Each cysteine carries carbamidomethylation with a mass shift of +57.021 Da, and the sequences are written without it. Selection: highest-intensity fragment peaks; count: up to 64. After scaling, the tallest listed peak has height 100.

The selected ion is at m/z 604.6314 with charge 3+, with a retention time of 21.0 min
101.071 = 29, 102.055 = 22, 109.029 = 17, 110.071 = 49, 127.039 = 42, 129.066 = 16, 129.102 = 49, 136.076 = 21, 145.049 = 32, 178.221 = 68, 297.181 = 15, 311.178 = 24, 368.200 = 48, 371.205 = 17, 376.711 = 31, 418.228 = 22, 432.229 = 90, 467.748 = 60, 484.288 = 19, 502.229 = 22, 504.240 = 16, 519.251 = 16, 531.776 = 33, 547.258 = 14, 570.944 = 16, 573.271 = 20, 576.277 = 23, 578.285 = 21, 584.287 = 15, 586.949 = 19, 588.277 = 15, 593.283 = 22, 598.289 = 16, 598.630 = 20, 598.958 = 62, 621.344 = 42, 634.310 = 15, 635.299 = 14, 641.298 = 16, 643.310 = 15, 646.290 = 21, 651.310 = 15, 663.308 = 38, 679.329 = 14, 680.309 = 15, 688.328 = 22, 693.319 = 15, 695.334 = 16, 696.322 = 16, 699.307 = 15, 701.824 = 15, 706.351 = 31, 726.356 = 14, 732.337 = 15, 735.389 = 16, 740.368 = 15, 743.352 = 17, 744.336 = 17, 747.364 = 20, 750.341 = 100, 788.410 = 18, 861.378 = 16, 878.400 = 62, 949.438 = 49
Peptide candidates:
1. VRDLHNQAQSSGDRQT - very strong
Modified residues: none | Elemental formula: C71H118N28O28 | Calculated monoisotopic mass: 1810.8670 Da | Mass error: +2.9 ppm | Bonds covered: 10 of 15 | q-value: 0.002 | Measured neutral mass: 1810.872 Da | Order not fixed by the main ion series: V1-D3, D13-T16
Marked peaks:
101.07 → Imm-Q
102.06 → y1-H2O
110.07 → Imm-H
311.18 → b5++
368.20 → b6++
371.21 → b3
432.23 → b7++
467.75 → b8++
484.29 → b4
502.23 → y4-NH3
519.25 → y4
531.78 → b9++
576.28 → y5
598.63 → precursor-H2O+++
598.96 → precursor-NH3+++
621.34 → b5
663.31 → y6
696.32 → b13-NH3++
732.34 → y7-H2O
735.39 → b6
750.34 → y7
861.38 → y8-NH3
878.40 → y8
949.44 → y9

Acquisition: Species listed for the study: Hordeum vulgare subsp. vulgare and Komagataella phaffii. Barley, malt, wort and beer extracts buffer-exchanged (10 kDa), incubated with r-HvEPB or water (42 °C, 24 h), heat-inactivated; <10 kDa peptidome permeate collected, dried; LC-MS/MS on Orbitrap Fusion Lumos. Digestion: none; peptides measured without protease treatment. Measured on Orbitrap Fusion Lumos (HCD).